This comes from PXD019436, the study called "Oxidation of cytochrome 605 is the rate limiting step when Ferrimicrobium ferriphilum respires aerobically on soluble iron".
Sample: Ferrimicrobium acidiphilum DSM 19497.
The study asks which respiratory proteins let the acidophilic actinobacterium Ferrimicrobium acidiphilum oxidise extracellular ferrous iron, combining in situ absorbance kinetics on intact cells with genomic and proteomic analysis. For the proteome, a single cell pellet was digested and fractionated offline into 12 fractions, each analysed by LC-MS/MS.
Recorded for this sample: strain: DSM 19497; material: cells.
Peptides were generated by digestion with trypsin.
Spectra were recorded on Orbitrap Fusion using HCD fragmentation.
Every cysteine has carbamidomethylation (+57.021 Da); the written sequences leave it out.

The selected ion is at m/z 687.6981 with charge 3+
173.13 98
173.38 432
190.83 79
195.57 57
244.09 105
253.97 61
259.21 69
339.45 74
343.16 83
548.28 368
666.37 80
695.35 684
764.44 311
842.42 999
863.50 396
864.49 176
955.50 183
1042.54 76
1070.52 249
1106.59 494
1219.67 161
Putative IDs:
1) KLEFFVVQDIFFSNTAR, 0.90
Modifications: none | Explained intensity: 69% | Cleavages seen: 6 of 16 | Protein's organism: Ferrimicrobium acidiphilum | Neutral mass: 2060.072 Da
Matched peaks: 548.28 [y5], 695.35 [y6], 842.42 [y7], 955.50 [y8], 1070.52 [y9], 764.44 [b6], 1106.59 [b9], 1219.67 [b10], 244.09 [int QD], 343.16 [int VQD]